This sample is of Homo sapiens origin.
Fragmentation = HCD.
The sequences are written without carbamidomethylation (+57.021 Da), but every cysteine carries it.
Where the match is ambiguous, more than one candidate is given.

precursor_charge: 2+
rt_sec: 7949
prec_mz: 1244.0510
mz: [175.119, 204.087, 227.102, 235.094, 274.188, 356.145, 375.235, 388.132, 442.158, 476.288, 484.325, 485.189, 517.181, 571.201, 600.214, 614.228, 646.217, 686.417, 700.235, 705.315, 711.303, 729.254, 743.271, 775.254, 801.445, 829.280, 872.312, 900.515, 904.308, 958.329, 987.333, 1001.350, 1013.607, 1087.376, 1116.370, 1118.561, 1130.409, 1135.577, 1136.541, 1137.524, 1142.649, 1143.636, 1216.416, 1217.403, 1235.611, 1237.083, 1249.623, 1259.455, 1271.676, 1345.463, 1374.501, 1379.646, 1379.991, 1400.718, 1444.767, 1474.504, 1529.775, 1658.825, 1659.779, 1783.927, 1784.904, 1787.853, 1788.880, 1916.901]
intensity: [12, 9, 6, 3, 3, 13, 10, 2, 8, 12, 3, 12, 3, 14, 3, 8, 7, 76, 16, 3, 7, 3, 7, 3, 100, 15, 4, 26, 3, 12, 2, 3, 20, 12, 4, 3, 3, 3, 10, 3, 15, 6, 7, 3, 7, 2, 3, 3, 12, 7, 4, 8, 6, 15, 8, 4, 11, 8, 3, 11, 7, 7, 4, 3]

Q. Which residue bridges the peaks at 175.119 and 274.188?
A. Delta = 99.069; match: valine (V) (residue mass 99.068).

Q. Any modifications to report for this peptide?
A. Yes, it has carbamylation on the N-terminus.

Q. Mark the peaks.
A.
y1 +R: 175.119
y2 +V: 274.188
y3 +T: 375.235
y4 +T: 476.288
y6 +PL: 686.417
y7 +D: 801.445
y8 +V: 900.515
y9 +L: 1013.607
y10 +E: 1142.649
y11 +E: 1271.676
y12 +E: 1400.718
y13 +E: 1529.775
y14 +E: 1658.825
y15 +E: 1787.853
y16 +E: 1916.901
y19^2 +PEE: 1136.541
b4: 442.158
b5 +E: 571.201
b6 +E: 700.235
b7 +E: 829.280
b8 +E: 958.329
b9 +E: 1087.376
b10 +E: 1216.416
b11 +E: 1345.463
b12 +E: 1474.504
int(PE): 227.102
int(PEE): 356.145
int(PEEE): 485.189
int(EEEE): 517.181
int(PEEEE): 614.228
int(PEEEEE): 743.271

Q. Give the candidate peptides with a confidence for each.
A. [+43.0058]-GDPEEEEEEEEELVDPLTTVR, probability 0.99

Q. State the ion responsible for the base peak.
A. The annotation at m/z 801.445 is y7, which stands for the last 7 residues (DPLTTVR), charge 1+.

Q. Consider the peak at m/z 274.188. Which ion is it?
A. The peak at m/z 274.188 is y2: the last 2 residues (VR), charge 1+.